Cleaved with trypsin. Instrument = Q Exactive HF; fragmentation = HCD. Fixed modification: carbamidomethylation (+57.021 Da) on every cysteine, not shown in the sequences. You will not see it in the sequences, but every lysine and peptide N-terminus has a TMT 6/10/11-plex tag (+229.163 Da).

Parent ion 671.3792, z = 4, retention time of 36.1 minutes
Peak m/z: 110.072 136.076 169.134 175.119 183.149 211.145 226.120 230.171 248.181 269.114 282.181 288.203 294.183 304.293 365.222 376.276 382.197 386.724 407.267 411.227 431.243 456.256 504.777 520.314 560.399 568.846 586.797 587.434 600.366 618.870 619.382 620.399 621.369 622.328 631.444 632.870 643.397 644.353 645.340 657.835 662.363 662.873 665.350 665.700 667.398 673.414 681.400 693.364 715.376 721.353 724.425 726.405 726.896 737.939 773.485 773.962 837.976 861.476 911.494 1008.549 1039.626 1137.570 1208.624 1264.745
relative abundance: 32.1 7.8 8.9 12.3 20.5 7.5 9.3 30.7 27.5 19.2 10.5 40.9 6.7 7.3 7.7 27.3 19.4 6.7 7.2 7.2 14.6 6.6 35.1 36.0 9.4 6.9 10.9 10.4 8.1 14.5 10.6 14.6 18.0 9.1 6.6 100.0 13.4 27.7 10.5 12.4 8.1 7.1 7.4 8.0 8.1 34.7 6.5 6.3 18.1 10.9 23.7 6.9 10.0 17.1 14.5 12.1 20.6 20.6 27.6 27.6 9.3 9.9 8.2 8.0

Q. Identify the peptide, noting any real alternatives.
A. KPEPEPQPIAEPPVAPSGDLR [99%]

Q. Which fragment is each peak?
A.
ion	m/z
b7++	632.870
y2	288.203
b5++	520.314
y10++	504.777
intact tag	230.171
y9	911.494
y10	1008.549
b11++	837.976
y7	715.376
b9++	737.939
y1	175.119
PIA internal	282.181
b1	587.434
y11	1137.570
b5	1039.626
y12	1208.624
b7	1264.745
PPVA internal	365.222
b3++	407.267
PIAE internal	411.227
b6++	568.846
PPV internal	294.183
y9++	456.256
b8++	681.400

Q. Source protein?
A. TBC1 domain family, member 22a (Tbc1d22a, A0A8I5ZPV1), residues 116 to 136 (shared; other genes: 1).

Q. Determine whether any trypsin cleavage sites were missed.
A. Zero missed sites.

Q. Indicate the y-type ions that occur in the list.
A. y1, y2, y7, y9, y10, y11 and y12.